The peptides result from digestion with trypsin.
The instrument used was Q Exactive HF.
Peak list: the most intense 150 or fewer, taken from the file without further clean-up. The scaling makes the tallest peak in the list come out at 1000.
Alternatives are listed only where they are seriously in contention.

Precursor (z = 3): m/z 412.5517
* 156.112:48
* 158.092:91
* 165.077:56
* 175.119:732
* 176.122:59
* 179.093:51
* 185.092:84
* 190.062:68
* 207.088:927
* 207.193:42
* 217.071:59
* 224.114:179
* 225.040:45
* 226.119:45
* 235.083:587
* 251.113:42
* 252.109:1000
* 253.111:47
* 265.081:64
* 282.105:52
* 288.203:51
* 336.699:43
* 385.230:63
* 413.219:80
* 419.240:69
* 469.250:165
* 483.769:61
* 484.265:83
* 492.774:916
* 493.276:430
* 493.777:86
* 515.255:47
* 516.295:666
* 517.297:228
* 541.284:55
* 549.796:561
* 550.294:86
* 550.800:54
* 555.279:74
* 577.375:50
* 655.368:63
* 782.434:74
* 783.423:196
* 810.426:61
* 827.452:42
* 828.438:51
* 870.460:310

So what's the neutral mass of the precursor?
1234.633 Da, where the mass equals 3 times (m/z − 1.00728).

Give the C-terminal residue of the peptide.
Arginine (R).

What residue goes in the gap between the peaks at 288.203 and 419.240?
Gap of 131.037 observed, consistent with residue mass 131.040 for methionine (M).

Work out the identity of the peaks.
| m/z | ion |
|---|---|
| 158.092 | y1-NH3 |
| 175.119 | y1 |
| 176.122 | y1 13C |
| 185.092 | internal PS |
| 224.114 | a2 |
| 235.083 | b2-NH3 |
| 252.109 | b2 |
| 253.111 | b2 13C |
| 288.203 | y2 |
| 336.699 | y5^2+ |
| 419.240 | y3 |
| 469.250 | internal PSQR |
| 483.769 | y8-H2O^2+ |
| 484.265 | y8-NH3^2+ |
| 492.774 | y8^2+ |
| 493.276 | y8^2+ 13C |
| 493.777 | y8^2+ 13C2 |
| 516.295 | y4 |
| 517.297 | y4 13C |
| 541.284 | y9-NH3^2+ |
| 549.796 | y9^2+ |
| 550.294 | y9^2+ 13C |
| 550.800 | y9^2+ 13C2 |
| 655.368 | y5-NH3 |
| 783.423 | y6-NH3 |
| 870.460 | y7-NH3 |

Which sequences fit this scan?
HNPSQRPMLR
Match confidence: very strong, 99%
Competing matches: none in contention

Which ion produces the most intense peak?
The peak at m/z 252.109 comes from b2, that is, the first 2 residues (HN), charge 1+.

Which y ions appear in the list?
y1, y2, y3, y4, y5, y8 and y9.